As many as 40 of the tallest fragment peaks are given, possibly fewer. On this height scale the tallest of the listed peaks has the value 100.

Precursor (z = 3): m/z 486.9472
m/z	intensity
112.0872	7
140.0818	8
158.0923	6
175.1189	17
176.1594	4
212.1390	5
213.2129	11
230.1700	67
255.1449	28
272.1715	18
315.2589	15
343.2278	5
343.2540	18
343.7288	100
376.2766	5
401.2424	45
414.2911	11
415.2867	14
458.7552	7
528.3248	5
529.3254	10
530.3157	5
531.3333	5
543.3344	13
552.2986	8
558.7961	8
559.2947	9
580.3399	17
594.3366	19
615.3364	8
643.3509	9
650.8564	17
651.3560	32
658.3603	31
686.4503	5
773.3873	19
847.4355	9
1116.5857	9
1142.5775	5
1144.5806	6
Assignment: [TMT6plex]-IAEDDGK[TMT6plex]PR, very strong
Modifications: a TMT 6/10/11-plex tag on the N-terminus and a TMT 6/10/11-plex tag on K7
Calculated mass: 1457.8244 Da
Error: -3.2 ppm
Backbone bonds with an ion: 7 of 8
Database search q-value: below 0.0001
Neutral mass: 1457.820 Da
Order not shown by the fragments: G6-K7
Peak labels: 112.0872 (imm(R-17)); 158.0923 (y1-17); 175.1189 (y1); 230.1700 (intact tag); 255.1449 (y2-17); 272.1715 (y2); 315.2589 (a1); 343.2540 (b1); 343.7288 (y4^2); 401.2424 (y5^2); 414.2911 (b2); 415.2867 (internal GK[TMT6plex]); 458.7552 (y6^2); 530.3157 (internal DGK[TMT6plex]); 543.3344 (b3); 558.7961 (y8^2); 559.2947 (y8^2 13C); 594.3366 (b7^2); 658.3603 (b4); 686.4503 (y4); 773.3873 (b5); 1116.5857 (y8)

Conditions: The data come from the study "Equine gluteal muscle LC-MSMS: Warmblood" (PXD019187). Source species: Equus caballus. Experimental condition: strain: Warmblood; material: gluteus medius muscle; mixed groups: myofibrillar myopathy and control horses in one TMT10 set; extract: RIPA buffer protein extract, tryptic peptides. Proteins were proteolysed with trypsin. Instrument | Q Exactive HF.